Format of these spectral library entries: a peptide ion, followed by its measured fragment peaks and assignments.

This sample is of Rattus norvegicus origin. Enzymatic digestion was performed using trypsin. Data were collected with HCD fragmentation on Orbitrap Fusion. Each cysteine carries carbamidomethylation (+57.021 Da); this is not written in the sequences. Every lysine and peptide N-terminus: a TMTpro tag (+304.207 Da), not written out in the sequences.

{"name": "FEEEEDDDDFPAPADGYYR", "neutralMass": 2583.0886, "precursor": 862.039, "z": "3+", "peak_mz": [120.081,136.076,141.102,158.093,169.097,175.119,185.056,203.067,206.093,217.134,227.066,230.171,231.062,241.082,245.077,259.093,266.151,274.104,278.150,284.124,305.215,321.156,328.078,338.182,341.146,342.094,346.088,352.114,356.109,393.105,421.196,424.288,443.105,451.321,452.214,452.284,457.121,461.116,476.215,504.209,541.241,553.332,558.268,581.327,673.296,682.374,710.369,744.332,811.416,821.401,824.358,839.411,841.384,912.423,940.458,968.454,992.453,1009.475,1083.482,1156.541,1157.546,1313.534,1410.556,1428.562], "relInt": [930,196,458,72,299,264,103,116,48,32,78,85,266,142,38,72,20,18,17,181,126,157,78,73,100,56,167,34,39,33,258,109,17,18,20,374,19,51,98,68,20,53,999,326,206,80,399,220,101,53,85,360,539,148,42,147,43,642,91,38,43,34,17,155], "annotation": ["Imm-F","Imm-Y","PA-CO internal","y1-NH3","PA internal","y1","","DD-CO internal","","","ED-H2O internal","","DD internal","EE-H2O internal","ED internal","EE internal","PAP internal","","","PAD internal","cleaved tag","y2-NH3","","y2","PADG internal","","DDD internal","","","","y7^2","a1","","","PAPAD internal","b1","","DDDD internal","","PADGY internal","y4-NH3","a2","y4","b2","y5","a3","b3","y6","a4","b4-H2O","y7-NH3","b4","y7","y8","a5","b5","y9-NH3","y9","b6","y10","y10 isotope","b8","b9-H2O","b9"]}
How sure: 99%

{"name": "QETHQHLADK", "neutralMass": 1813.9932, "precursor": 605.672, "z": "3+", "peak_mz": [158.093,173.500,175.119,221.103,223.156,230.170,233.181,249.098,251.150,255.145,266.125,272.172,273.120,290.146,305.215,359.204,376.288,386.718,388.288,391.710,400.715,404.283,409.228,417.221,419.189,419.258,433.273,447.231,450.747,451.320,464.744,519.276,519.310,533.274,534.321,562.316,566.347,573.813,575.279,635.339,637.384,645.353,663.364,682.848,692.285,750.468,772.427,790.377,792.407,800.423,817.449,851.416,887.527,921.448,928.481,1032.429,1036.473,1038.448,1048.480,1049.462,1050.454,1053.466,1054.470,1055.474], "relInt": [154,187,999,137,181,297,105,114,122,148,124,105,72,336,177,392,79,157,63,119,187,111,278,105,423,72,131,76,79,383,375,277,216,160,65,224,191,173,166,76,528,94,333,96,567,205,129,103,186,210,105,73,94,69,179,75,69,63,64,151,213,136,169,267], "annotation": ["","","","","","","","","","","","","","","cleaved tag","","","","","b4-H2O^2","b4^2","","","","","","b1","","","y1","b5^2","","","b6^2","a2","b2","y2","","","","y3","b3-H2O","b3","b9^2","","y4","a4","","","b4","","","y5","","b5","","","","","","","","",""]}
How sure: 99%